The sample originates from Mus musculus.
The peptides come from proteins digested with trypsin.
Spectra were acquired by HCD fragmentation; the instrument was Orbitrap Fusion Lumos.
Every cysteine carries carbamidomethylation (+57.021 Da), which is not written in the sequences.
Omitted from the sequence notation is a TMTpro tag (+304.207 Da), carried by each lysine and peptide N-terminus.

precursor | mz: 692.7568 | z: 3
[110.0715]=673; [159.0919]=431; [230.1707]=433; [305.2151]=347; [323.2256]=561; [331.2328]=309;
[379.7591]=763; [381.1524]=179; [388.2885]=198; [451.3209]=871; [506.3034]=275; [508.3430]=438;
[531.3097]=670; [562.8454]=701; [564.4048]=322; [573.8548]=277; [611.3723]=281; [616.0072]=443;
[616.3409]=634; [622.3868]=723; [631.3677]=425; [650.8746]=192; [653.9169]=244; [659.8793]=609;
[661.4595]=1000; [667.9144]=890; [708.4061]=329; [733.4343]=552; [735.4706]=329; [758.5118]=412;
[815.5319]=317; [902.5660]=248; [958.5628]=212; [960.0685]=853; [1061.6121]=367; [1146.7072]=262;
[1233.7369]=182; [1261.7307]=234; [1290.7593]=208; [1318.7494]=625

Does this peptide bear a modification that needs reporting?
No modifications to list.

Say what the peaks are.
  451.32 y1
  564.40 y2
  661.46 y3
  331.23 y3²⁺
  758.51 y4
  379.76 y4²⁺
  815.53 y5
  902.57 y6
  1061.61 b6
  531.31 b6²⁺
  1261.73 b8
  631.37 b8²⁺
  1318.75 b9
  659.88 b9²⁺
  708.41 b10²⁺
  650.87 b9-H2O²⁺
  1233.74 a8
  1290.76 a9
  305.22 tag ion

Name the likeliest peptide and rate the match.
LREMLNISGPPLK
Confidence: firm, 99%

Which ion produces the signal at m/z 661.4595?
The ion y3 accounts for m/z 661.4595: the last 3 residues (PLK), charge 1+.

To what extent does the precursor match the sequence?
The expected m/z is 692.7547, making the error +3.1 ppm.

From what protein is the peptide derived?
Cytosol aminopeptidase (Lap3, Q9CPY7), residues 67 to 79.

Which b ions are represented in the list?
b6, b8, b9 and b10.